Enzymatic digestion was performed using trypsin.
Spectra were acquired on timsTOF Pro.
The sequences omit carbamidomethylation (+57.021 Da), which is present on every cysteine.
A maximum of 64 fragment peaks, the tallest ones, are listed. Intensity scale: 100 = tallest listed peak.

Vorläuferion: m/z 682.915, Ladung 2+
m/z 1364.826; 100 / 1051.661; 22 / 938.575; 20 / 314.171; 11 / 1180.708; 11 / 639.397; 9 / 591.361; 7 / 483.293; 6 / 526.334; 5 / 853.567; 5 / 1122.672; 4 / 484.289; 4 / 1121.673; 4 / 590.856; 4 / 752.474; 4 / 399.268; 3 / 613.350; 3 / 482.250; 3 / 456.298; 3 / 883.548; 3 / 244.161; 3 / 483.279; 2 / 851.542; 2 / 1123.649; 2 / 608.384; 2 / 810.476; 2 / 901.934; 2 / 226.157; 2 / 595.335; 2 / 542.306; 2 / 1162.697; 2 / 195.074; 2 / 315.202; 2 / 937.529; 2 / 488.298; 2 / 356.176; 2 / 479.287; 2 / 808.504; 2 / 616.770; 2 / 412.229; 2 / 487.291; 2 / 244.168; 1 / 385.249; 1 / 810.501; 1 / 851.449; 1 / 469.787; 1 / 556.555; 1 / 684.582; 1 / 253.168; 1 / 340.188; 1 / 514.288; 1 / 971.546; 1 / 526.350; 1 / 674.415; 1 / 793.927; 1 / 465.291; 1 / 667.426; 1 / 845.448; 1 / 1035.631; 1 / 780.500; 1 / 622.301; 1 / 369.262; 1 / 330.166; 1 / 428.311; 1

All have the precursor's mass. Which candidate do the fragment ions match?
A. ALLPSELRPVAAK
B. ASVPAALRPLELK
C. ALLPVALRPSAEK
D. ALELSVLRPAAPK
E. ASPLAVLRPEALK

D, namely ALELSVLRPAAPK.

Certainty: near certain, 99%
Fragment ions: 244.17 y(2)+ | 315.20 y(3)+ | 483.29 y(5)+ | 639.40 y(6)+ | 752.47 y(7)+ | 851.54 y(8)+ | 938.58 y(9)+ | 469.79 y(9)++ | 1051.66 y(10)+ | 526.33 y(10)++ | 1180.71 y(11)+ | 590.86 y(11)++ | 314.17 b(3)+ | 514.29 b(5)+ | 613.35 b(6)+ | 1121.67 b(11)+ | 226.16 y(2)-H2O+ | 1162.70 y(11)-H2O+ | 595.34 b(6)-H2O+ | 674.42 p-NH3++ | 1364.83 p+ | 330.17 int(ELS) | 369.26 int(VLR) | 1122.67 b(11)+ 13C